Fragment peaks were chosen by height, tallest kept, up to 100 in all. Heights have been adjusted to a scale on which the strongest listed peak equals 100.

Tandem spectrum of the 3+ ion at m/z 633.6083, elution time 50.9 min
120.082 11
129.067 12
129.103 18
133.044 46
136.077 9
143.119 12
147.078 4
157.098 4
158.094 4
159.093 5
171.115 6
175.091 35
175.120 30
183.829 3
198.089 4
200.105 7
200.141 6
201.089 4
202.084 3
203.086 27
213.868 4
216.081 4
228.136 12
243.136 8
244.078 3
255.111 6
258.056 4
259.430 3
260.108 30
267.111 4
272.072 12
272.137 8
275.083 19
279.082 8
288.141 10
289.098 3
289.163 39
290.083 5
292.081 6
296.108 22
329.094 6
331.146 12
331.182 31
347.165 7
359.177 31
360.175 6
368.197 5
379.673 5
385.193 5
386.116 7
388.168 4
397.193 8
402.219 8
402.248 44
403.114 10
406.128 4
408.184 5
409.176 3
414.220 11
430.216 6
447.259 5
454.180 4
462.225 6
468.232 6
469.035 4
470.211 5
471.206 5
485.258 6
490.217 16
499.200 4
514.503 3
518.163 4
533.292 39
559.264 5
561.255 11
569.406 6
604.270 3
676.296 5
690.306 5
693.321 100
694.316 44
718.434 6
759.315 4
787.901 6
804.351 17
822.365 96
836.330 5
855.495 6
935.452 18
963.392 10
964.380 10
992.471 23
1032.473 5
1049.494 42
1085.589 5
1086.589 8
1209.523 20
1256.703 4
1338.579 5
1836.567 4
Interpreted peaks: 175.120 [y1], 289.163 [y2], 402.248 [y3], 533.292 [y4], 693.321 [y5], 347.165 [y5^2], 822.365 [y6], 935.452 [y7], 468.232 [y7^2], 992.471 [y8], 1049.494 [y9], 1209.523 [y10], 1338.579 [y11], 203.086 [b2], 260.108 [b3], 359.177 [b4], 490.217 [b5], 561.255 [b6], 690.306 [b7], 964.380 [b10], 158.094 [y1-NH3], 272.137 [y2-NH3], 676.296 [y5-NH3], 804.351 [y6-H2O], 1032.473 [y9-NH3], 175.091 [a2], 331.182 [a4], 462.225 [a5], 129.067 [int AG], 129.103 [int GV-CO], 143.119 [int GL-CO], 157.098 [int GV], 171.115 [int GL], 200.141 [int LN-CO], 201.089 [int AQ(+0.98)], 228.136 [int LN], 243.136 [int LE], 275.083 [int C(+57.02)GG], 288.141 [int GVM], 290.083 [int Q(+0.98)C(+57.02)], 292.081 [int C(+57.02)M], 388.168 [int C(+57.02)GGL], 133.044 [C(cam) immonium]
Best match: MAGVMAQ(+0.98)C(+57.02)GGLEC(+57.02)MLNR [0.98]
Modified residues: deamidation on Q7, carbamidomethylation on C8 and carbamidomethylation on C13 | Formula: C74H127N23O25S5 | Precursor mass error: +2.8 ppm | Intensity explained: 70% | Cleavages seen: 15 of 16 | Residues whose order the peaks leave open: M1-A2

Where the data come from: Digestion enzyme: trypsin. Fragmentation: HCD; instrument: Orbitrap Exploris 480.